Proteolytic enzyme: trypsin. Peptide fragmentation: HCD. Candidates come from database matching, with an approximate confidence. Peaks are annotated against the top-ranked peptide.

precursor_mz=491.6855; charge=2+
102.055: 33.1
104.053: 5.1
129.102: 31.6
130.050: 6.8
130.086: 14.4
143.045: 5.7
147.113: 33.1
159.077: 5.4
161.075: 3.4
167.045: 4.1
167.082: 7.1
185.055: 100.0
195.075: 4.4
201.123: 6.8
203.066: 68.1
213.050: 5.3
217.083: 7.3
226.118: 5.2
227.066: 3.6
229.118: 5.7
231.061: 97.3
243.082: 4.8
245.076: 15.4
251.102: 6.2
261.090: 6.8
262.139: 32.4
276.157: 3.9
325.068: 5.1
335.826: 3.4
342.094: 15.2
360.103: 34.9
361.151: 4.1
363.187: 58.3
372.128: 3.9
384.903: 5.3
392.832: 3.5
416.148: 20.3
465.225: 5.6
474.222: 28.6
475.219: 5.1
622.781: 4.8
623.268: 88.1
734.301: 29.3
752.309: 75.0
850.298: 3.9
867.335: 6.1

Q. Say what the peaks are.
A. 231.06 is b2 | 623.27 is y5 | 752.31 is y6 | 203.07 is a2 | 363.19 is y3 | 360.10 is b3 | 147.11 is y1 | 102.06 is imm. E | 262.14 is y2 | 129.10 is y1-H2O | 734.30 is y6-H2O | 474.22 is y4-H2O | 245.08 is int(DE) | 342.09 is b3-H2O | 130.09 is y1-NH3 | 217.08 is int(TD) | 261.09 is int(EM) | 867.34 is y7 | 213.05 is b2-H2O | 104.05 is imm. M | 227.07 is int(DE-H2O)

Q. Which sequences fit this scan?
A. DDEMETDK (0.90)

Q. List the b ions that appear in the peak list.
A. b2 and b3.

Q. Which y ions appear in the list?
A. y1, y2, y3, y5, y6 and y7.

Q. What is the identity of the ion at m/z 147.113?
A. m/z 147.113, ion y1, the last residue (K), charge 1+.